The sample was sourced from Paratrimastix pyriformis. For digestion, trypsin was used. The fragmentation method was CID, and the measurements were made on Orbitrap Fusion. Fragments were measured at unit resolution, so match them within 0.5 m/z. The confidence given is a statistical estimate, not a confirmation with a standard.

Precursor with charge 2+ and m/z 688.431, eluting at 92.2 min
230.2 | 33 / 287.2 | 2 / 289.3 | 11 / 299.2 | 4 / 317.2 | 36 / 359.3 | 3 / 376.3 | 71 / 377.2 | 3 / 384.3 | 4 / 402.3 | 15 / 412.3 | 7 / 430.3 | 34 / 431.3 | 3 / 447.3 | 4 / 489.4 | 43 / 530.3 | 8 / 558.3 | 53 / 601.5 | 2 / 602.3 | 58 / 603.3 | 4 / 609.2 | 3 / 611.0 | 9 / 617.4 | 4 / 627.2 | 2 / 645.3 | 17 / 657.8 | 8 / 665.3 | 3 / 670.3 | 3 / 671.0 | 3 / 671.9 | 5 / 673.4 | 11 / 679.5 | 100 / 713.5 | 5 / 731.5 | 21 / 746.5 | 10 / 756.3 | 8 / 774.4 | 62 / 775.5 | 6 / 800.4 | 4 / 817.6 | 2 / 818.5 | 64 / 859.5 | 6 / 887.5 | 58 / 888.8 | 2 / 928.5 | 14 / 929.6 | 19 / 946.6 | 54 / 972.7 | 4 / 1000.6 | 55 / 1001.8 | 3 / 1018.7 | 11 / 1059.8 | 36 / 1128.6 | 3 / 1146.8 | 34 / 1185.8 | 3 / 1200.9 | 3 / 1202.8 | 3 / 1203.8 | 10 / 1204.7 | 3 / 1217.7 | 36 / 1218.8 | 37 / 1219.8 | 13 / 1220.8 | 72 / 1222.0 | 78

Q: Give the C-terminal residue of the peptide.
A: Lysine, symbol K.

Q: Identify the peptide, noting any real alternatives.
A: [TMT6plex]-SIQSELLK[TMT6plex] (secure)

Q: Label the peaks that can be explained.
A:
y1 376.3
y2 489.4
y3 602.3
y4 731.5
y5 818.5
y6 946.6
y7 1059.8
b1 317.2
b2 430.3
b3 558.3
b4 645.3
b5 774.4
b6 887.5
b7 1000.6
y1-NH3 359.3
y4-H2O 713.5
y5-H2O 800.4
y6-H2O 928.5
y6-NH3 929.6
b2-H2O 412.3
b5-H2O 756.3
a1 289.3
a2 402.3
a4 617.4
a5 746.5
a6 859.5
a7 972.7
y7 2+ or a3 530.3
precursor-H2O 2+ 679.5
y1 13C 377.2
b2 13C 431.3
y3 13C 603.3
b5 13C 775.5
b7 13C 1001.8